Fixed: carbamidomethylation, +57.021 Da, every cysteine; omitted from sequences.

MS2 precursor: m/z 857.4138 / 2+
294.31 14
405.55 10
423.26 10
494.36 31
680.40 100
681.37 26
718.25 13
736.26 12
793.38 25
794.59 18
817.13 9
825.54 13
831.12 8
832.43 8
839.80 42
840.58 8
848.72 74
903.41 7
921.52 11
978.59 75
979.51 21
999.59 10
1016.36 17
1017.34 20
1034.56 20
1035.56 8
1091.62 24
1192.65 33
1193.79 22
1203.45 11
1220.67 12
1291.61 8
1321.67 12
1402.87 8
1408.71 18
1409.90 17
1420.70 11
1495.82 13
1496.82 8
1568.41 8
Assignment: M[+15.9949]ASSETINAIWAEFK (high, 99%)
PTMs: oxidation on M1
Backbone bonds with an ion: 11 of 14
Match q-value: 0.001
Observed mass: 1712.813 Da
Residues whose order the peaks leave open: M1-A2, N8-A9, F14-K15
Matched peaks: 294.31 [y2], 423.26 [y3], 494.36 [y4], 680.40 [y5], 681.37 [y5+i], 736.26 [b7], 793.38 [y6], 832.43 [b8-H2O], 848.72 [precursor-H2O(2+)], 903.41 [b9-H2O], 921.52 [b9], 978.59 [y8], 979.51 [y8+i], 1034.56 [b10], 1035.56 [b10+i], 1091.62 [y9], 1192.65 [y10], 1193.79 [y10+i], 1220.67 [b11], 1291.61 [b12], 1321.67 [y11], 1402.87 [b13-H2O], 1408.71 [y12], 1409.90 [y12+i], 1420.70 [b13], 1495.82 [y13], 1496.82 [y13+i]

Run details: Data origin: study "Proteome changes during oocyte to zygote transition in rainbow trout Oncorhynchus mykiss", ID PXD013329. The biological source of the sample is Oncorhynchus mykiss. Sample conditions: material: egg; extract: 1% SDS lysate, in-gel trypsin digest. Proteolysis was carried out with trypsin. Spectra were recorded on LTQ Orbitrap Elite using CID fragmentation. The fragment scans are low resolution (about ±0.5 m/z).